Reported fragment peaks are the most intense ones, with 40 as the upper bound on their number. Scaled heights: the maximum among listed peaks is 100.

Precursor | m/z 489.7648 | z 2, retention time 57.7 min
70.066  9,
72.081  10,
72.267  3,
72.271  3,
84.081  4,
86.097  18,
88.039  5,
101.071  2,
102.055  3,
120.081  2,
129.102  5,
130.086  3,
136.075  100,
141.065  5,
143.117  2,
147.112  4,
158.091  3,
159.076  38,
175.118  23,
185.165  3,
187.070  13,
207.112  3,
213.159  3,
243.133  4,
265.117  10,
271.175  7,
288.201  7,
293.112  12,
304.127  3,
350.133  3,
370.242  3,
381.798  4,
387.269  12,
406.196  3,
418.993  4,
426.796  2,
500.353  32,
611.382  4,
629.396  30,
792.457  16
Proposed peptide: DAYELVLR
Estimated confidence: 99%
Also possible: -
Modified residues: none | Theoretical neutral mass: 977.5182 Da | Error: -3.2 ppm | Share of listed intensity explained: 86% | Bonds covered: 6 of 7 | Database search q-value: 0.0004 | Protein match: HicB family protein (NITMOv2_2259, A0A0K2GCJ2) | Residues: 45-52 | Taxon: Nitrospira moscoviensis | Measured neutral mass: 977.515 Da
Peak identities: 175.118 (y1+ +R) | 288.201 (y2+ +L) | 387.269 (y3+ +V) | 500.353 (y4+ +L) | 629.396 (y5+ +E) | 792.457 (y6+ +Y) | 187.070 (b2+ +DA) | 350.133 (b3+ +Y) | 158.091 (y1-NH3+) | 271.175 (y2-NH3+) | 370.242 (y3-NH3+) | 611.382 (y5-H2O+) | 88.039 (a1+) | 159.076 (a2+) | 185.165 (LV-CO internal) | 213.159 (LV internal) | 243.133 (EL internal) | 265.117 (YE-CO internal) | 293.112 (YE internal) | 406.196 (YEL internal) | 72.081 (immonium V) | 86.097 (immonium L/I) | 102.055 (immonium E) | 136.075 (immonium Y)

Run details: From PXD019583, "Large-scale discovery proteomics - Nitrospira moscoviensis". Species sampled: Nitrospira moscoviensis. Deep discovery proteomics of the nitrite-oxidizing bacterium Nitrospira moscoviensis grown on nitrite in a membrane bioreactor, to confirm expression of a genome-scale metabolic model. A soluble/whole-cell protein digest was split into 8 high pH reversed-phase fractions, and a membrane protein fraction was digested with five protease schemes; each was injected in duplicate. Experimental condition: run type: fraction series; strain: M-1; genome: NZ_CP011801.1; material: cells; medium: NOB mineral salts medium with nitrite; setting: membrane bioreactor, steady state; extract: soluble protein fraction, high pH reversed-phase fractionated; fraction: high pH fraction 3. Proteins were cut into peptides with trypsin. These spectra were measured on Q Exactive.